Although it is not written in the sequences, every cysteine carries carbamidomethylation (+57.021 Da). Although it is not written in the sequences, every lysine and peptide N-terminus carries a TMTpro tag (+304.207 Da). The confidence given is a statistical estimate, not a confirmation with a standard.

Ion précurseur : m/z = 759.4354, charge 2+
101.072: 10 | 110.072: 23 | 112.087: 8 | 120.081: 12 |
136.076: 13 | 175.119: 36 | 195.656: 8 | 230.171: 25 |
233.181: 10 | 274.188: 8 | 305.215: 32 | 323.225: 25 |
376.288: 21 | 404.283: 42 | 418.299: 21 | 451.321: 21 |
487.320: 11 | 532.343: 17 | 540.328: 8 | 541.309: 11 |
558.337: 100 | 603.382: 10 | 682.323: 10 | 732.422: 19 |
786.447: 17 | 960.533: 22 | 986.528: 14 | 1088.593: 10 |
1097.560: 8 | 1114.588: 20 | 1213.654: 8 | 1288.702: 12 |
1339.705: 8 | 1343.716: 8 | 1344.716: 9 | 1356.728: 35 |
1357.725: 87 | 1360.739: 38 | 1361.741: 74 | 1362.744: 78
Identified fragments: {"101.07": "imm. Q", "112.09": "imm. R-NH3", "175.12": "y1", "305.22": "whole tag", "376.29": "a1", "404.28": "b1", "532.34": "b2", "541.31": "y5-NH3", "558.34": "y5", "603.38": "b3", "732.42": "b4", "786.45": "y7", "960.53": "b6", "986.53": "y9", "1088.59": "b7", "1097.56": "y10-NH3", "1114.59": "y10"}
Peptide matches:
- VQAELDQVVGR [98%]
Elemental formula: C59[13C]7H113N17[15N]2O21
Theoretical neutral mass: 1516.8534 Da
Error: +1.9 ppm
Source protein: Cytochrome P450 1B1 (CYP1B1, Q16678)
Location: 356-366
Neutral mass: 1516.856 Da

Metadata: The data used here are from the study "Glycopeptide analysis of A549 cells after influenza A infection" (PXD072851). Sample details: organism: Homo sapiens; influenza A virus; strain: A549; material: cells; fraction: F14. Digest: trypsin. The technique used to fragment the peptides was HCD.